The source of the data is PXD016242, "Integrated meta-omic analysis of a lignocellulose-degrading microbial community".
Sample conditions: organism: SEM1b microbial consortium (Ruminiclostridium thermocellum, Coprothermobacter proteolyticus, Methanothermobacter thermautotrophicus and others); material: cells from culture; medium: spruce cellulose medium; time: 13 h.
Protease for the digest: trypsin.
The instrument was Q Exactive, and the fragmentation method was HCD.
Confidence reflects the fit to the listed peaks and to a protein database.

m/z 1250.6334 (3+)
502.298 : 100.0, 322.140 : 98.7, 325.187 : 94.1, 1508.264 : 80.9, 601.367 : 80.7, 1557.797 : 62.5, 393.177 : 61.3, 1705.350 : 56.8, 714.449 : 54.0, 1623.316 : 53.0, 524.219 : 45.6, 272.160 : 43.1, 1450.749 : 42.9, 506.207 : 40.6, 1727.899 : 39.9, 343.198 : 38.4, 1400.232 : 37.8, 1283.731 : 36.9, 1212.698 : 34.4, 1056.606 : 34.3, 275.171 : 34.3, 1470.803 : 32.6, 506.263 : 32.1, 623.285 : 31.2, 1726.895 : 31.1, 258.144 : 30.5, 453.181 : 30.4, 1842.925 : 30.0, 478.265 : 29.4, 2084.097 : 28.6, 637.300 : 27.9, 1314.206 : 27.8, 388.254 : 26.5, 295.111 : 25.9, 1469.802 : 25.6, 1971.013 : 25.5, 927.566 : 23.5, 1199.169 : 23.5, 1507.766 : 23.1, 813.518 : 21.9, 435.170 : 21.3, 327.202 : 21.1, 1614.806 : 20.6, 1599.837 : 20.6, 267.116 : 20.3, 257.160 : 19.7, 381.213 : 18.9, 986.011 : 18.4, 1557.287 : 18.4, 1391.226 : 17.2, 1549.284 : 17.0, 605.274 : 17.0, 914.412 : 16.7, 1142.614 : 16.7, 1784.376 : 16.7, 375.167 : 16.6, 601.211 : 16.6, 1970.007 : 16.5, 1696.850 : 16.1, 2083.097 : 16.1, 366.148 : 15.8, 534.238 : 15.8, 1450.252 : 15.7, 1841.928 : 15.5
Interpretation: AISAYMVDTGDTELTVLKS(-h2o)GAEGSSEVENVIVNLQK (less likely, 10%); or AISAYMVDTGDTELTVLKSGAEGS(-h2o)SEVENVIVNLQK (less likely, 10%); or AISAYMVDTGDTELTVLKSGAEGSS(-h2o)EVENVIVNLQK (less likely, 10%); or AISAYMVDTGDTELTVLKSGAE(-h2o)GSSEVENVIVNLQK (less likely, 5%); or something else (more likely than not, 65%)
Measured neutral mass: 3748.878 Da
Fragment assignments (top candidate):
502.298 y4
322.140 int SAY
325.187 b4-H2O
1508.264 y29^2 isotope
601.367 y5
1557.797 y30^2 isotope
714.449 y6
272.160 b3
1450.749 y28^2 isotope
343.198 b4
1056.606 y9
275.171 y2
506.263 b5
258.144 y2-NH3
453.181 int SAYM
1842.925 y18 isotope
478.265 a5
2084.097 y20 isotope
637.300 b6
388.254 y3
1971.013 y19 isotope
927.566 y8
1507.766 y29^2
813.518 y7
327.202 int NVI
257.160 y2-H2O
1557.287 y30^2
1391.226 y27-NH3^2
1970.007 y19
2083.097 y20
366.148 int AYM
1450.252 y28^2
1841.928 y18